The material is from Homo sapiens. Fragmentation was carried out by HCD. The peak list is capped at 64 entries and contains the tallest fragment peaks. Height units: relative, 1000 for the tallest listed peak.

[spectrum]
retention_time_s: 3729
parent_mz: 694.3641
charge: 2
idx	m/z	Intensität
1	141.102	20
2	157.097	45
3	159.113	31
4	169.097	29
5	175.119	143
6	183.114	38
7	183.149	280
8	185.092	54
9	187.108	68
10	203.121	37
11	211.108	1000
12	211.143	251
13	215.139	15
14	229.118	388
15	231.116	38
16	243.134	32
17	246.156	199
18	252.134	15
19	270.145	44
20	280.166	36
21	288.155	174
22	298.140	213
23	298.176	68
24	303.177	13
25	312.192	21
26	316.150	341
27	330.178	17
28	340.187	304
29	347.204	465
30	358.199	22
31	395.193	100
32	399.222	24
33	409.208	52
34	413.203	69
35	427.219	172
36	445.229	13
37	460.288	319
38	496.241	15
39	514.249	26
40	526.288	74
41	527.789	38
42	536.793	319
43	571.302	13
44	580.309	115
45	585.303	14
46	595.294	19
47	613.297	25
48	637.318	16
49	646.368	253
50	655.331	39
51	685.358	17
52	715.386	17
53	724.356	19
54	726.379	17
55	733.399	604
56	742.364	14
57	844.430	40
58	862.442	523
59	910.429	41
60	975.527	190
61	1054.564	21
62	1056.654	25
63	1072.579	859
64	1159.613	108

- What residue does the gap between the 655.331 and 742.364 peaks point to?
  The peaks are 87.033 apart, matching serine (S) with residue mass 87.032.

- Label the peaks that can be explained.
  y1 +R (175.119) | y2 +A (246.156) | y3 +T (347.204) | y4 +L (460.288) | y5 +W (646.368) | y6 +S (733.399) | y7 +E (862.442) | y8 +L (975.527) | y9 +P (1072.579) | y9++ (536.793) | y10 +S (1159.613) | y10++ (580.309) | b2 +(ac)-SV (229.118) | b3 +S (316.150) | b4 +P (413.203) | b5 +L (526.288) | b6 +E (655.331) | b7 +S (742.364) | y3-NH3 (330.178) | y6-H2O (715.386) | y6-H2O++ (358.199) | y7-H2O (844.430) | y9-H2O (1054.564) | y9-H2O++ (527.789) | y10-H2O++ (571.302) | b2-H2O (211.108) | b3-H2O (298.140) | b4-H2O (395.193) | b6-H2O (637.318) | b7-H2O (724.356) | b8-H2O (910.429) | a3 (288.155) | precursor-H2O++ (685.358) | internal SP-CO (157.097) | internal VS-CO (159.113) | internal VS-H2O (169.097) | internal PL-CO (183.149) | internal SP (185.092) | internal VS (187.108) | internal PL (211.143) | internal LT (215.139) | internal LE (243.134) | internal SPL-H2O (280.166) | internal SPL (298.176) | internal PLE (340.187) | internal SPLE (427.219) | internal PLESW (613.297) | internal PLESWL (726.379)

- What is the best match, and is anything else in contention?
  (ac)-SVSPLESWLTAR, very strong, 99%